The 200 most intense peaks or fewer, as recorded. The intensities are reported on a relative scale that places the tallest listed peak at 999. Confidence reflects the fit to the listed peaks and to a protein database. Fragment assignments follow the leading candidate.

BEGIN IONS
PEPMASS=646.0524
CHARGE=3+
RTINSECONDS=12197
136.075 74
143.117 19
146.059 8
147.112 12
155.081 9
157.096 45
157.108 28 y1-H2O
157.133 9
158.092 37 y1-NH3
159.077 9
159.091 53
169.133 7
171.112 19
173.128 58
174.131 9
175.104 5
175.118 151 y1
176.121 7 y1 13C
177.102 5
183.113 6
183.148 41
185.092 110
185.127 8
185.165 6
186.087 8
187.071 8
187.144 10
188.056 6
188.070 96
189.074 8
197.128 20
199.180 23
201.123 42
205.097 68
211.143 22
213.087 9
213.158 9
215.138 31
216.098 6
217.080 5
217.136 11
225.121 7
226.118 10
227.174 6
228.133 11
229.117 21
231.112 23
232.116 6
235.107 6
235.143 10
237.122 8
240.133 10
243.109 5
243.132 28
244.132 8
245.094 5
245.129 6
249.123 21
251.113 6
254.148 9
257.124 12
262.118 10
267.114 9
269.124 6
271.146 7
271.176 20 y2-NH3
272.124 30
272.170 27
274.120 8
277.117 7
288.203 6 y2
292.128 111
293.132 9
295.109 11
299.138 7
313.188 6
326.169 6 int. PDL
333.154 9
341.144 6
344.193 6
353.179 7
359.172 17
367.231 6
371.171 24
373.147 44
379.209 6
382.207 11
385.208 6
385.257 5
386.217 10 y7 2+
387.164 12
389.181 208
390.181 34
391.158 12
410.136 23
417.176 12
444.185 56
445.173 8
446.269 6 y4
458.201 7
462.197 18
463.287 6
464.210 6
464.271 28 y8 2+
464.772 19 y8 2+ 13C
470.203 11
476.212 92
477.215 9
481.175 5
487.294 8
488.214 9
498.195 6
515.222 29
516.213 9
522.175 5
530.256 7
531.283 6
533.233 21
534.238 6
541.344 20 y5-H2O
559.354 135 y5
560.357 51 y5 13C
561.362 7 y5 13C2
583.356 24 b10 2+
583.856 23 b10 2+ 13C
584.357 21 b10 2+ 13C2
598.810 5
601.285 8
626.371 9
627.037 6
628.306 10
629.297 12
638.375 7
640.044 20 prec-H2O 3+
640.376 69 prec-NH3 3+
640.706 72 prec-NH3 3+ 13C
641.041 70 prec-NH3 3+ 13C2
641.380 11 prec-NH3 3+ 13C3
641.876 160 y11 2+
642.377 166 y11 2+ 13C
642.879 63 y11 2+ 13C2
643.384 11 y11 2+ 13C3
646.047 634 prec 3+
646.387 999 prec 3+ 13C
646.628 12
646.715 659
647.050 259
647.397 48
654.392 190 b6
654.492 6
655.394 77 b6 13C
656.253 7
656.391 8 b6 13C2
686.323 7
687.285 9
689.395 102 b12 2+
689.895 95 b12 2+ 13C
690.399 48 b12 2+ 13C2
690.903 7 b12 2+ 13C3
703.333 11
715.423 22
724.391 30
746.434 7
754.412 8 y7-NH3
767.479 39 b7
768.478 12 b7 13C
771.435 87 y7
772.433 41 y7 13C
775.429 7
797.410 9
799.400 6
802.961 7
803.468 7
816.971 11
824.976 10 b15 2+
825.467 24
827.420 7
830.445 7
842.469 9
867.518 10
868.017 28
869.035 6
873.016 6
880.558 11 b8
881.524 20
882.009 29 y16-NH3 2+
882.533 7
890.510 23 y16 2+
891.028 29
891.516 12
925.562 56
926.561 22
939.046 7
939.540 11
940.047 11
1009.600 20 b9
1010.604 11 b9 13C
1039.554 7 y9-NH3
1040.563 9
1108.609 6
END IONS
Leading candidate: RGVLLDLLERPDLGTLR (0.99)
Mods: none
Precursor mass error: +4.6 ppm
Cleavages seen: 10 of 16
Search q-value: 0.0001
Order not fixed by the main ion series: G2-D6, P11-D12, G14-T15

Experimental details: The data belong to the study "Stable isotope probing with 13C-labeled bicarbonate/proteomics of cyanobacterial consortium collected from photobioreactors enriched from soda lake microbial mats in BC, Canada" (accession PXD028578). Enzyme: trypsin. Data were collected with HCD fragmentation on Q Exactive.